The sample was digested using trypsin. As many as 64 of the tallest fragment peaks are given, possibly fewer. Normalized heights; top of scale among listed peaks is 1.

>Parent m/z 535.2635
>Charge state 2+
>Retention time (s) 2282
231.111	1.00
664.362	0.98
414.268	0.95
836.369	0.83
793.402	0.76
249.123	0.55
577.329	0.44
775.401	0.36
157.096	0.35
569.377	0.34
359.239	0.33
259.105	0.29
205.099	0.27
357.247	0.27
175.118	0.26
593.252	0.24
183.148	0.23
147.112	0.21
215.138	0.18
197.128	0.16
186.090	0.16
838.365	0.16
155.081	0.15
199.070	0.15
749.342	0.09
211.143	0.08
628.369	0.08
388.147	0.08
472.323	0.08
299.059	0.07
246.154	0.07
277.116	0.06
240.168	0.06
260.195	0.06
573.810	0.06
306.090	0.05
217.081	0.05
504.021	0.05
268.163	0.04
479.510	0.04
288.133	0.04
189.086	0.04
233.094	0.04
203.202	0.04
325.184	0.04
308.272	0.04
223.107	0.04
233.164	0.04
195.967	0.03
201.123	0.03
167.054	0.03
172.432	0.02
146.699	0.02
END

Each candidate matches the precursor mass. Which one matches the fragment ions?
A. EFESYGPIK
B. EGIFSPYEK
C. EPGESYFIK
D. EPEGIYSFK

A, that is, EFESYGPIK.

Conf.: 99%
Explained peaks: [(147.11, "y1"), (155.08, "int GP"), (183.15, "int PI-CO"), (189.09, "int ES-CO"), (199.07, "int ES-H2O"), (211.14, "int PI"), (217.08, "int ES"), (249.12, "a2"), (259.11, "b2-H2O"), (260.20, "y2"), (268.16, "int GPI"), (277.12, "b2"), (357.25, "y3"), (388.15, "b3-H2O"), (414.27, "y4"), (577.33, "y5"), (664.36, "y6"), (793.40, "y7")]